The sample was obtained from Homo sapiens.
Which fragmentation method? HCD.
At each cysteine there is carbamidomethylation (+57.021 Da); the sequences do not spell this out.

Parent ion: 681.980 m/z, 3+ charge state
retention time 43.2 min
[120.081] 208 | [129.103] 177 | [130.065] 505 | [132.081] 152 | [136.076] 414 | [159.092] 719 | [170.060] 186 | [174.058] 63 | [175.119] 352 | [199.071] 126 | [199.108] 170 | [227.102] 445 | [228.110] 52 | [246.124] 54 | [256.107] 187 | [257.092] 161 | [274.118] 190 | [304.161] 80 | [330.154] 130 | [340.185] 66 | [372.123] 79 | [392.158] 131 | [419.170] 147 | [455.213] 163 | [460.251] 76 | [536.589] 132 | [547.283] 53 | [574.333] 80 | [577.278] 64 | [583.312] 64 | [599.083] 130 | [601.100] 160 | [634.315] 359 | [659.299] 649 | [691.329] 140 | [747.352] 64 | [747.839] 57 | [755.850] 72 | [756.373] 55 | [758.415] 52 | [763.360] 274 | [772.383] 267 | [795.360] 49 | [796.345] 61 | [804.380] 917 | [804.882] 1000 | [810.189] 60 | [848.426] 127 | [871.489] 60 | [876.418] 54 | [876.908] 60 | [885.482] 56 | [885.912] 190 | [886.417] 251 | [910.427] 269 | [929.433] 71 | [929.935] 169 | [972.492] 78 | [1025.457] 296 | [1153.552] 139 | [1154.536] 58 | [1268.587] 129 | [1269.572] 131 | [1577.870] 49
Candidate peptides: {"WSYPEIDKDFESSGLDR": "high, 99%"}
Mods: none | Theoretical neutral mass: 2042.9222 Da | Protein's organism: Homo sapiens | Observed mass: 2042.918 Da | Order not shown by the fragments: G14-D16
Assignments: {"120.081": "F immonium", "136.076": "Y immonium", "159.092": "W immonium", "175.119": "y1", "199.108": "int(PE-CO)", "227.102": "int(PE)", "246.124": "a2", "256.107": "b2-H2O", "274.118": "b2", "340.185": "int(PEI)", "419.170": "b3-H2O", "455.213": "int(PEID)", "460.251": "y4", "536.589": "y14(3+)", "547.283": "y5", "577.278": "y10(2+)", "583.312": "int(PEIDK)", "634.315": "y6", "691.329": "y12(2+)", "755.850": "y13(2+)", "763.360": "y7", "804.380": "y14(2+)", "804.882": "y14(2+) M+1", "876.908": "y15-H2O(2+)", "885.912": "y15(2+)", "886.417": "y15(2+) M+1", "910.427": "y8", "929.433": "y16(2+)", "1025.457": "y9", "1153.552": "y10", "1268.587": "y11"}